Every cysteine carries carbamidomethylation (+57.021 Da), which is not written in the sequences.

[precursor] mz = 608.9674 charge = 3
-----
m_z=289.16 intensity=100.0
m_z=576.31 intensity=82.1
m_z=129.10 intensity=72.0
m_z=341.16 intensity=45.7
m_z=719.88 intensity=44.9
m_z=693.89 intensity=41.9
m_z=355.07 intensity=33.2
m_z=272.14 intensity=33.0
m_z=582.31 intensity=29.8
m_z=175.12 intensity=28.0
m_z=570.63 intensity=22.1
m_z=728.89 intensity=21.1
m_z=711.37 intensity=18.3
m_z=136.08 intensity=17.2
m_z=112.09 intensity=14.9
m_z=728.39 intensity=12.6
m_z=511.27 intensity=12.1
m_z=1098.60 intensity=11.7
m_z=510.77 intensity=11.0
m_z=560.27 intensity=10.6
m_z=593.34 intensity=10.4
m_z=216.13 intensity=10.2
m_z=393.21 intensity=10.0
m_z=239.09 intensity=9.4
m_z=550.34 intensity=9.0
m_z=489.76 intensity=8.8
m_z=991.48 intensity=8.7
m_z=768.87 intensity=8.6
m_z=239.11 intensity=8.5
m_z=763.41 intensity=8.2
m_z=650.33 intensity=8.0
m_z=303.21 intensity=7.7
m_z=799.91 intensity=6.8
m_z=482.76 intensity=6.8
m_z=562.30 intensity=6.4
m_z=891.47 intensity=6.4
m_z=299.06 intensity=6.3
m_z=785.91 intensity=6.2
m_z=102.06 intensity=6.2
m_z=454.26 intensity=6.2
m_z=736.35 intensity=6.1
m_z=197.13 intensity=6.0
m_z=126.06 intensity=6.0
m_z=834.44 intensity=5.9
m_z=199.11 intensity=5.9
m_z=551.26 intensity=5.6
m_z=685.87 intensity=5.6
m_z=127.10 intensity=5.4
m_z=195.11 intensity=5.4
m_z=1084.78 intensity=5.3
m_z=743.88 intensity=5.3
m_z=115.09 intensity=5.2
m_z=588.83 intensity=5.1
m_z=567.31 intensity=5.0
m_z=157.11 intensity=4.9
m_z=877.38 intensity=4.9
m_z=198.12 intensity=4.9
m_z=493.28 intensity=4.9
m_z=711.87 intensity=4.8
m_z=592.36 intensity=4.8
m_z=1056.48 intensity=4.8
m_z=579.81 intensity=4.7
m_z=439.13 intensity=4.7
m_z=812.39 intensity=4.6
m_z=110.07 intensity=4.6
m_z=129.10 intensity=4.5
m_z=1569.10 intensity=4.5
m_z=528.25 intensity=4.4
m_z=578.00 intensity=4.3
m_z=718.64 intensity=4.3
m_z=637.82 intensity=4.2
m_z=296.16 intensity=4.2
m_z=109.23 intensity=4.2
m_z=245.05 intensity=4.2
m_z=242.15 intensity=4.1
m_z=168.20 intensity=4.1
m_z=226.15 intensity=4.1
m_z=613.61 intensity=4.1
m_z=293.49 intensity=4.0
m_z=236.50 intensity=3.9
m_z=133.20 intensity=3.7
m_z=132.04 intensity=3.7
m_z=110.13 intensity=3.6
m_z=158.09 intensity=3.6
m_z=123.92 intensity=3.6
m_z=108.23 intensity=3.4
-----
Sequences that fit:
1) RDS[Phospho]PRKNQIVFDNR	very strong, 99%
Mods: phosphorylation on S3; Elemental formula: C73H122N27O26P; Precursor mass error: +0.6 ppm; Intensity explained: 49%; Backbone bonds with an ion: 9 of 13; Source protein: Protein enabled homolog (ENAH, Q8N8S7)
Explained peaks:
112.09 → imm(R-NH3)
157.11 → y(1)-H2O
158.09 → y(1)-NH3
175.12 → y(1)
242.15 → internal QI
272.14 → b(2)
289.16 → y(2)
341.16 → b(3)-H3PO4
439.13 → b(3)
482.76 → b(8)-H3PO4^2
551.26 → y(4)
567.31 → y(9)^2
576.31 → precursor-H3PO4^3
588.83 → b(10)-H3PO4^2
637.82 → b(10)^2
650.33 → y(5)
693.89 → y(11)^2
719.88 → b(12)-H3PO4^2
728.39 → y(12)-H3PO4^2
728.89 → y(12)-H3PO4^2 isotope
763.41 → y(6)
768.87 → b(12)^2
785.91 → y(13)-H3PO4^2
891.47 → y(7)

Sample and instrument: The sample was taken from Homo sapiens. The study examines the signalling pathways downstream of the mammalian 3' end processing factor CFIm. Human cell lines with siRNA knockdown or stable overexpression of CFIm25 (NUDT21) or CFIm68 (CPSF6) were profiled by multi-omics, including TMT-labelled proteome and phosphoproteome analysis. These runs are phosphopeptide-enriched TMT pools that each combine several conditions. Conditions of this sample: material: cultured cells (cell line). The instrument used was Q Exactive HF.